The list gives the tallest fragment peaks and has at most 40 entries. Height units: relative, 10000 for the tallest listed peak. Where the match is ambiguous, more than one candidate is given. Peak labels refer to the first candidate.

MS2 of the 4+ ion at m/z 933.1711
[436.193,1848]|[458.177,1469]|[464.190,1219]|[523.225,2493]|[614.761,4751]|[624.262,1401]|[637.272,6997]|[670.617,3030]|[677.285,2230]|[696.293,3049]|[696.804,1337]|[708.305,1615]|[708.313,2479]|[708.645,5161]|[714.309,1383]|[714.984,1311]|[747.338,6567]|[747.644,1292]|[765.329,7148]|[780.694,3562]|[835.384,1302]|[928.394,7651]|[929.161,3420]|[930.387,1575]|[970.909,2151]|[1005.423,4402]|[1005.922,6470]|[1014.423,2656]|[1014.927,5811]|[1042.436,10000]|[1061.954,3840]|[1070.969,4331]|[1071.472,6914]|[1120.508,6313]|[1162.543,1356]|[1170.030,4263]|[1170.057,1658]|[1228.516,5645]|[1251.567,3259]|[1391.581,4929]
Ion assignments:
436.193: y3
523.225: y4
637.272: y5
765.329: y6
928.394: y7
1042.436: y8
1228.516: y9
614.761: y9++
1391.581: y10
696.293: y10++
458.177: b3
970.909: b18++
1014.423: b19++
1070.969: b20++
714.309: b20+++
1120.508: b21++
747.338: b21+++
1170.030: b22++
1251.567: b23++
1005.423: b19-H2O++
1061.954: b20-H2O++
464.190: internal YWN
1005.922: b19-H2O++ isotope
1014.927: b19++ isotope
1071.472: b20++ isotope
Proposed peptide: M(ox)YFLTAHHC(cam)GM(ox)GTASTAASIVVYWNYQNSTC(cam)R
Match probability: 90%
PTMs: oxidation on M1, carbamidomethylation on C9, oxidation on M11 and carbamidomethylation on C31 | Calculated monoisotopic mass: 3728.6269 Da | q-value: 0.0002 | From protein: Protease 1 (P15636) | Location: 255-286 | Neutral mass: 3728.655 Da | Stretches of unproven order: M1-F3, L4-A18, T30-R32

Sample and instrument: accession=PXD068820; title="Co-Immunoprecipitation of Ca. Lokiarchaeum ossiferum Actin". The origin of the sample is Candidatus Lokiarchaeum ossiferum. Experimental condition: material: formaldehyde-crosslinked cell lysate; treatment: anti-Lokiactin antibody pull-down; extract: immunoprecipitation, on-bead digest. Proteins were cut into peptides with trypsin. Acquisition instrument: timsTOF HT.